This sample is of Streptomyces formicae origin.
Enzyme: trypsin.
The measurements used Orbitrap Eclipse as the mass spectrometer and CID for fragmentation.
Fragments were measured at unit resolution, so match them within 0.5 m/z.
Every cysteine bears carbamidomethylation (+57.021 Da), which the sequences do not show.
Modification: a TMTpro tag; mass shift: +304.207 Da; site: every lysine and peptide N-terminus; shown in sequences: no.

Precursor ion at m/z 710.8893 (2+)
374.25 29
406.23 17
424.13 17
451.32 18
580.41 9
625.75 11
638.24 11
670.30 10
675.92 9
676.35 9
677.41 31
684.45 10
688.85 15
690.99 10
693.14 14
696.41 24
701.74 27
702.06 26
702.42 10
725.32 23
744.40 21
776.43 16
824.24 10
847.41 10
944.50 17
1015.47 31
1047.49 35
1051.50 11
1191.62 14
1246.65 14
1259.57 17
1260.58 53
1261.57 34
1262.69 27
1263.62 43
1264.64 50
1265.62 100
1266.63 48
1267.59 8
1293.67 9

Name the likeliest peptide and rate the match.
TAAEVAAEAGAR (almost certain)

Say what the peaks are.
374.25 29 y4
406.23 17 b1
424.13 17 unknown
451.32 18 unknown
580.41 9 unknown
625.75 11 unknown
638.24 11 unknown
670.30 10 unknown
675.92 9 unknown
676.35 9 unknown
677.41 31 b4
684.45 10 unknown
688.85 15 unknown
690.99 10 unknown
693.14 14 unknown
696.41 24 unknown
701.74 27 prec-18^2
702.06 26 unknown
702.42 10 unknown
725.32 23 unknown
744.40 21 y8
776.43 16 b5
824.24 10 unknown
847.41 10 b6
944.50 17 y10
1015.47 31 y11
1047.49 35 b8
1051.50 11 unknown
1191.62 14 unknown
1246.65 14 b11
1259.57 17 unknown
1260.58 53 unknown
1261.57 34 unknown
1262.69 27 unknown
1263.62 43 unknown
1264.64 50 unknown
1265.62 100 unknown
1266.63 48 unknown
1267.59 8 unknown
1293.67 9 unknown

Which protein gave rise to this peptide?
O-methyltransferase, family 2 (KY5_6801, A0A291QJB7), residues 44 to 55.

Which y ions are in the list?
y4, y8, y10 and y11.

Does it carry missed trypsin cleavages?
None.

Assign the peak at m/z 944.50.
For m/z 944.50, the assignment is y10: the last 10 residues (AEVAAEAGAR), charge 1+.